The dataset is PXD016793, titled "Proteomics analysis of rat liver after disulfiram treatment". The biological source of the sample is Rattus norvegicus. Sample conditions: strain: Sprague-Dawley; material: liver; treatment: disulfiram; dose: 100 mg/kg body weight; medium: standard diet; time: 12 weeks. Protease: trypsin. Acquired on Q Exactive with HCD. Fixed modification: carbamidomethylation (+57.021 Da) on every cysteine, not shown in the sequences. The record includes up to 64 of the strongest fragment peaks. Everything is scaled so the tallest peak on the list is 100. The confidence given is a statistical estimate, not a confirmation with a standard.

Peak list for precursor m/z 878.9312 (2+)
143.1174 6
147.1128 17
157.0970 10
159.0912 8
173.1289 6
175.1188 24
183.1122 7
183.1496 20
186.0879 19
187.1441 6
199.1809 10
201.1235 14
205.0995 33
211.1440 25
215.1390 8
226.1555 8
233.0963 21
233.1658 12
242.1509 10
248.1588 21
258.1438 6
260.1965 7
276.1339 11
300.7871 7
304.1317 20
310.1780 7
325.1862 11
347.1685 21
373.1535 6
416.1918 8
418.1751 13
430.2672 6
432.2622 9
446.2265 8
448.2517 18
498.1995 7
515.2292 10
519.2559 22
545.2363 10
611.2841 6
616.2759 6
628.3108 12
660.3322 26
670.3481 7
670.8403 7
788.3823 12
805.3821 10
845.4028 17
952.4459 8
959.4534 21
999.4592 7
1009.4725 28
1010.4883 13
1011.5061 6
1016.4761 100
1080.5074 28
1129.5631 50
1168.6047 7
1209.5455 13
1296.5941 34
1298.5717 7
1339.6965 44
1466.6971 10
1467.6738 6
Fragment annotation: y1 = 175.1188 | int. PI-CO = 183.1496 | int. AN = 186.0879 | a2 = 205.0995 | int. PI = 211.1440 | b2 = 233.0963 | a3 = 276.1339 | b3 = 304.1317 | int. NPI = 325.1862 | b4 = 418.1751 | y4 = 448.2517 | b5-NH3 = 498.1995 | b5 = 515.2292 | b6-NH3 = 611.2841 | b6 = 628.3108 | y6 = 660.3322 | y14²⁺ = 670.3481 | y8 = 788.3823 | y9 = 845.4028 | b10-NH3 = 952.4459 | y10 = 959.4534 | y11-NH3 = 999.4592 | b11-NH3 = 1009.4725 | y11 = 1016.4761 | b12-NH3 = 1080.5074 | y12 = 1129.5631 | y14 = 1339.6965
What it could be: {"TMANPIIGNGGAPDTTAR": "90%"}
Calculated mass: 1755.8574 Da | Precursor mass error: -5.4 ppm | Backbone bonds with an ion: 12 of 17 | Species: Rattus norvegicus | Termini: one end was not made by the enzyme | Order taken from the database: T1-M2, G11-A12, P13-D14, T15-A17